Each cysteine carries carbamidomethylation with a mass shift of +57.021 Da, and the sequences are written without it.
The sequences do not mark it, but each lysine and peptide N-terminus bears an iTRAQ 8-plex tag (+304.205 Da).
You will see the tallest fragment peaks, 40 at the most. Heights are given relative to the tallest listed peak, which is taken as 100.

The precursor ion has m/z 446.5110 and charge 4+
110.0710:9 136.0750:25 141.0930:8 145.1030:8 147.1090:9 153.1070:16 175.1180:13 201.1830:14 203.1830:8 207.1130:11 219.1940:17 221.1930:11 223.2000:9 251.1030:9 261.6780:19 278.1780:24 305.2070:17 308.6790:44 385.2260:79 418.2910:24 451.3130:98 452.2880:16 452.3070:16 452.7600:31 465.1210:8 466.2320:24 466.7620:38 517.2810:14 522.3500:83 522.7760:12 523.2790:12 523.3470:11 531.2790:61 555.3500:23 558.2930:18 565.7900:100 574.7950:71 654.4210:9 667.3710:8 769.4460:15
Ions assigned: 451.3130: y1, 522.3500: y2, 261.6780: y2^2+, 418.2910: b1, 555.3500: b2, 278.1780: b2^2+, 654.4210: b3, 769.4460: b4, 385.2260: b4^2+, 466.7620: b5^2+, 531.2790: b6^2+, 574.7950: b7^2+, 565.7900: b7-H2O^2+, 110.0710: imm(H), 136.0750: imm(Y)
Best match: IHVDYESIAK 99%
Modified residues: only the fixed ones | Formula: C67[13C]14H131N19[15N]2O23 | Intensity explained: 65% | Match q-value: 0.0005

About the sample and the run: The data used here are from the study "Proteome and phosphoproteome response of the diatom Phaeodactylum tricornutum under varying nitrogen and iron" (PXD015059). The sample was prepared from Phaeodactylum tricornutum. Conditions of this sample: material: cells. Protease: trypsin. The instrument was LTQ Orbitrap Velos.